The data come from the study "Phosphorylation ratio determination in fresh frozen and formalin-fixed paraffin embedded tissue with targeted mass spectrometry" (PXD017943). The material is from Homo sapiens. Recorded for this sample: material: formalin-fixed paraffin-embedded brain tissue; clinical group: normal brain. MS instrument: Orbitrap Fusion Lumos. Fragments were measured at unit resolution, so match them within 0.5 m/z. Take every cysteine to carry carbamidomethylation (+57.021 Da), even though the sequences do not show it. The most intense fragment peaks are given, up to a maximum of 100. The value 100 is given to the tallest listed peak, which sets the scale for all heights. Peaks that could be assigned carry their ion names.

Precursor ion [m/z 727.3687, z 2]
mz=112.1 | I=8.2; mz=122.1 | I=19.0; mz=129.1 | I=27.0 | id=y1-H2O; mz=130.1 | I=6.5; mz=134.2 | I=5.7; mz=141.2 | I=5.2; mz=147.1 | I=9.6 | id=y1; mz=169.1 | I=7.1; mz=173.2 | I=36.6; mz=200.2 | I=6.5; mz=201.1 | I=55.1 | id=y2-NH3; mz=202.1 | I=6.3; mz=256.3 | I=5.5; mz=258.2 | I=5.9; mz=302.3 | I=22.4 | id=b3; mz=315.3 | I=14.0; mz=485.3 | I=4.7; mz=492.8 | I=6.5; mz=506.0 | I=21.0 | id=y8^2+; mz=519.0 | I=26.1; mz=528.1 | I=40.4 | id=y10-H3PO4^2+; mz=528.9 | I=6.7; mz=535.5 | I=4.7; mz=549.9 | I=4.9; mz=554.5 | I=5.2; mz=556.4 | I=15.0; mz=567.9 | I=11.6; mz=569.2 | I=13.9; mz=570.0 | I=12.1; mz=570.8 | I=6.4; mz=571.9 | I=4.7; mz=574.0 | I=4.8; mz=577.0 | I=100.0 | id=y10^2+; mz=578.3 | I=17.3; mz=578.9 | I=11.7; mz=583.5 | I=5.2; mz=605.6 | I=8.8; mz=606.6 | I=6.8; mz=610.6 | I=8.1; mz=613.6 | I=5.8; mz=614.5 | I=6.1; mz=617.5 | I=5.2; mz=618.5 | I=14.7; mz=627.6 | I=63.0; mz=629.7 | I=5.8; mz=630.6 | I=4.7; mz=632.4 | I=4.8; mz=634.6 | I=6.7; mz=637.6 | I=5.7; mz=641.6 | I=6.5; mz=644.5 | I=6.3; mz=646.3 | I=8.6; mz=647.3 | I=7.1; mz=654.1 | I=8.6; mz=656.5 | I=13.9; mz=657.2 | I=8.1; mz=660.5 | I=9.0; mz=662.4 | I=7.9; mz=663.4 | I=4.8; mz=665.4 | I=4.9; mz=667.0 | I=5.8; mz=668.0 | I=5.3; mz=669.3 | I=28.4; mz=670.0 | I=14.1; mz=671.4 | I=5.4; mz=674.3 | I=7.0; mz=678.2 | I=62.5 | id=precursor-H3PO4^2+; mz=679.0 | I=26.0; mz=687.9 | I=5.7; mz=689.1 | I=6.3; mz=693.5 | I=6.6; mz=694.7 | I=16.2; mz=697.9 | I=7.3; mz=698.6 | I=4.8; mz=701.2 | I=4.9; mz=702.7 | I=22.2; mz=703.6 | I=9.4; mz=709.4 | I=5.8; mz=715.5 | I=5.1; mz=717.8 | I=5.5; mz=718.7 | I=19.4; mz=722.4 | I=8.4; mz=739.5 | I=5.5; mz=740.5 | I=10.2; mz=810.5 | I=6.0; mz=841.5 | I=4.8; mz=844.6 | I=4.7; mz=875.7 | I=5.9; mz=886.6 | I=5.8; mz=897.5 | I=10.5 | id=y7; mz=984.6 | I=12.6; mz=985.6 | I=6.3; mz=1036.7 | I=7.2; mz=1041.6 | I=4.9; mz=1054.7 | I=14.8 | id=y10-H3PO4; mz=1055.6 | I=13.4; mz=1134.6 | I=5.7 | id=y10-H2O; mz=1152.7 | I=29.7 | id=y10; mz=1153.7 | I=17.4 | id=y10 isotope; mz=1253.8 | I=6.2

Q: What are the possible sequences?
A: TSLAALEQIQT[+79.9663]AK
Confidence in the match: probable
Other candidates: TS[+79.9663]LAALEQIQTAK (outside chance)

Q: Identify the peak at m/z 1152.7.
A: Peak m/z 1152.7 -> y10: the last 10 residues (AALEQIQTAK), charge 1+.

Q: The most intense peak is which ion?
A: The ion y10^2+ accounts for m/z 577.0: the last 10 residues (AALEQIQTAK), charge 2+.

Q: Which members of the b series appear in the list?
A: b3.